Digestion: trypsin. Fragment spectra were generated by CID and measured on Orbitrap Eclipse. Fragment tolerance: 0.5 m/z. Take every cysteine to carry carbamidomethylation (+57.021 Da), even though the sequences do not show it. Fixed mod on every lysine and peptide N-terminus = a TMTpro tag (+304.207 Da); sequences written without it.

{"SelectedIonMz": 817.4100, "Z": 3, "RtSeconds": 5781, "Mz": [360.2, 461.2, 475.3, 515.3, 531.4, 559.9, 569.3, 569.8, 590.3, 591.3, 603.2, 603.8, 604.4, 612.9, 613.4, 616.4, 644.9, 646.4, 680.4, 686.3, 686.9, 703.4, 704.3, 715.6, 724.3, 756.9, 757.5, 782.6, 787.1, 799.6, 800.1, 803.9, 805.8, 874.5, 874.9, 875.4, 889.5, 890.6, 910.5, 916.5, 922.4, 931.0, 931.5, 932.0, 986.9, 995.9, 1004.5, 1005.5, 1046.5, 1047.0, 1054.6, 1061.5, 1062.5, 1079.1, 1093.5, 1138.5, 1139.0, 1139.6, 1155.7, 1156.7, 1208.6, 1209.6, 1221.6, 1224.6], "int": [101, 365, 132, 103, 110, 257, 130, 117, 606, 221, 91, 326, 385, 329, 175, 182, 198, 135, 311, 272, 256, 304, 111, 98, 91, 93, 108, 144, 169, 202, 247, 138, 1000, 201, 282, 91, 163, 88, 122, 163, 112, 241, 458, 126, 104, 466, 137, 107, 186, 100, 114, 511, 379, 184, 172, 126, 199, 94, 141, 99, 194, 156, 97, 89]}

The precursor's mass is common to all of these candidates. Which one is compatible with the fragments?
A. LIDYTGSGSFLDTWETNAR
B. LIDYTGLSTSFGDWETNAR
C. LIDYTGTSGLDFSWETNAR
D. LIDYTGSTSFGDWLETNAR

LIDYTGSTSFGDWLETNAR, listed as D. Matched ions (b and y): 7 for A, 7 for B, 7 for C and 14 for D.

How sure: secure
Peak labels:
y3 360.2
y4 461.2
b2 or y9++ 531.4
y5 590.3
y5 iso1 591.3
b9-H2O++ 612.9
b3 646.4
y6-NH3 or b10-H2O++ 686.3
y6 703.4
y6 iso1 704.3
b13++ 874.5
y7 889.5
y7 iso1 890.6
b5 910.5
b14++ 931.0
b15++ 995.9
y8 1004.5
y8 iso1 1005.5
b16++ 1046.5
b7 1054.6
y9 1061.5
y9 iso1 1062.5
b18++ 1139.0
b8 1155.7
b8 iso1 1156.7
y10 1208.6
y10 iso1 1209.6
b9-H2O 1224.6